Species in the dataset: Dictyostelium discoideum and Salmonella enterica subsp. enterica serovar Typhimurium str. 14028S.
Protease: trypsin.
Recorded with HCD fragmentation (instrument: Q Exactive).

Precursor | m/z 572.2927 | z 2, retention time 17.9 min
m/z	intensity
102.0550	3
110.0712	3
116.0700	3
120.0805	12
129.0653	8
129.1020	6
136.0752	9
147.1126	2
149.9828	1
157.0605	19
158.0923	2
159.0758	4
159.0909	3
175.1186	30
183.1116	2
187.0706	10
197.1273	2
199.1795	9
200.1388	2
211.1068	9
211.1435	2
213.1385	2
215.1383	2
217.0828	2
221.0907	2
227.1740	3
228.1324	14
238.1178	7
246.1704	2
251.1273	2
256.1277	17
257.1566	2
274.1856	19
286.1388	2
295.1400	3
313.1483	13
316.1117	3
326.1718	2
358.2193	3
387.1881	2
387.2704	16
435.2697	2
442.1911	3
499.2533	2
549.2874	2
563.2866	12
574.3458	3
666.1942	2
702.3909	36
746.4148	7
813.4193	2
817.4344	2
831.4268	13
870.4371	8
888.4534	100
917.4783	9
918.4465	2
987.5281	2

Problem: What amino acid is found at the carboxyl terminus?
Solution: R, that is, arginine.

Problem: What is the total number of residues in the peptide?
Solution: The peptide has 9 residues.

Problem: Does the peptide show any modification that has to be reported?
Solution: Yes, the peptide has formylation on the N-terminus.

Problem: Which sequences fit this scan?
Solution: [Formyl]-QVGEEWLVR
Conf.: 90%

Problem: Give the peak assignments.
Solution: 102.0550 (imm. E); 129.0653 (a1); 157.0605 (b1); 158.0923 (y1-17); 159.0758 (int GE-28); 159.0909 (imm. W); 175.1186 (y1); 187.0706 (int GE); 228.1324 (a2); 238.1178 (b2-18); 256.1277 (b2); 257.1566 (y2-17); 274.1856 (y2); 286.1388 (int VGE); 295.1400 (b3-18); 313.1483 (b3); 316.1117 (int GEE); 387.2704 (y3); 442.1911 (b4); 563.2866 (p-18^2+); 702.3909 (y5); 813.4193 (y6-18); 831.4268 (y6); 870.4371 (y7-18); 888.4534 (y7); 987.5281 (y8)

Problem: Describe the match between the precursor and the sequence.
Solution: Calculation gives m/z 572.2933, hence an error of -1.0 ppm.